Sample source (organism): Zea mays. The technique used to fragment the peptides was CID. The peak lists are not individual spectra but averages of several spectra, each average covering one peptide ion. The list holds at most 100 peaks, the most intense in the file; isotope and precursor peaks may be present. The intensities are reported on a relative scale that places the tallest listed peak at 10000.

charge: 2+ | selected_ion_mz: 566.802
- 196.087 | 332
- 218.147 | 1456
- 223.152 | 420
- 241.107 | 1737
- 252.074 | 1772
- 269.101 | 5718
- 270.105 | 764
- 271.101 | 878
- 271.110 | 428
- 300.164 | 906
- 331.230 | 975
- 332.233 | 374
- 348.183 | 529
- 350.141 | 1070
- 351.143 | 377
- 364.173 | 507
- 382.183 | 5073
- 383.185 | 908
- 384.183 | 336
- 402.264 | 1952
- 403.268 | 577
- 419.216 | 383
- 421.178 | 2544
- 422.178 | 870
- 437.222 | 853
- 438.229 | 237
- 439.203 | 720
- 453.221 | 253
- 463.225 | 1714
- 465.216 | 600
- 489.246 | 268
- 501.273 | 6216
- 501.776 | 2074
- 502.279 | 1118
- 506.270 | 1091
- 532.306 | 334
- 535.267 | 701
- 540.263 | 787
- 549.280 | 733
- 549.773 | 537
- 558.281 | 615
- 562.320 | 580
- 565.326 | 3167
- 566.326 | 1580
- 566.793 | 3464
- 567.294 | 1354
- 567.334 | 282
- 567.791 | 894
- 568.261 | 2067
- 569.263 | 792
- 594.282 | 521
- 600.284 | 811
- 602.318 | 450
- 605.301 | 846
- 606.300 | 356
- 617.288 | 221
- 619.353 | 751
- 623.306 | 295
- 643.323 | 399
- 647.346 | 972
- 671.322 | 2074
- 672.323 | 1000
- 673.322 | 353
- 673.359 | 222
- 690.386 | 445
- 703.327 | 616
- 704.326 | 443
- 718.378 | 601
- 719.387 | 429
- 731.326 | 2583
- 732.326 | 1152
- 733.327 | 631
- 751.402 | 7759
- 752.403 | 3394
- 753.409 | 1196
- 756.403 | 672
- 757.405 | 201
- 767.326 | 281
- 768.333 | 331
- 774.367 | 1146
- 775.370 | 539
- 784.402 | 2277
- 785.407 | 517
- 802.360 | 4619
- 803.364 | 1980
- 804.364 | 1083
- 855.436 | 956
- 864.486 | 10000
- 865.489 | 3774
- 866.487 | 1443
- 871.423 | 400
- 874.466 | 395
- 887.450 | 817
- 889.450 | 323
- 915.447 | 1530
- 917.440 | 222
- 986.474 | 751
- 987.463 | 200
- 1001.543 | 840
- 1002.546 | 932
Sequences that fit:
1. MHLWYALAK [99%]
Elemental formula: C55H81N13O11S; Theoretical neutral mass: 1131.5899 Da; Matched intensity: 73%; Bond coverage: 7 of 8
Fragment ions:
- y2, 218.147
- y3, 331.230
- y4, 402.264
- y6, 751.402
- y7, 864.486
- y8, 1001.543
- y8^2, 501.273
- b2, 269.101
- b3, 382.183
- b5, 731.326
- b6, 802.360
- b7, 915.447
- b8, 986.474
- b3-H2O, 364.173
- a2, 241.107
- a5, 703.327
- a6, 774.367
- a7, 887.450
- parent-NH3^2, 558.281
- parent^2, 566.793
- LW internal, 300.164
- YAL internal, 348.183
- WY internal, 350.141
- YALA internal, 419.216
- WYA internal, 421.178
- HLW internal, 437.222
- LWY internal, 463.225
- HLWY internal, 600.284
- b2 iso1, 270.105
- y3 iso1, 332.233
- WY internal iso1, 351.143
- b3 iso1, 383.185
- b3 iso2, 384.183
- y4 iso1, 403.268
- WYA internal iso1, 422.178
- HLW internal iso1, 438.229
- y8^2 iso1, 501.776
- y8^2 iso2, 502.279
- parent^2 iso1, 567.294
- parent^2 iso2, 567.791
- a5 iso1, 704.326
- b5 iso1, 732.326
- b5 iso2, 733.327
- y6 iso1, 752.403
- y6 iso2, 753.409
- a6 iso1, 775.370
- b6 iso1, 803.364
- b6 iso2, 804.364
- y7 iso1, 865.489
- y7 iso2, 866.487
- b8 iso1, 987.463
- y8 iso1, 1002.546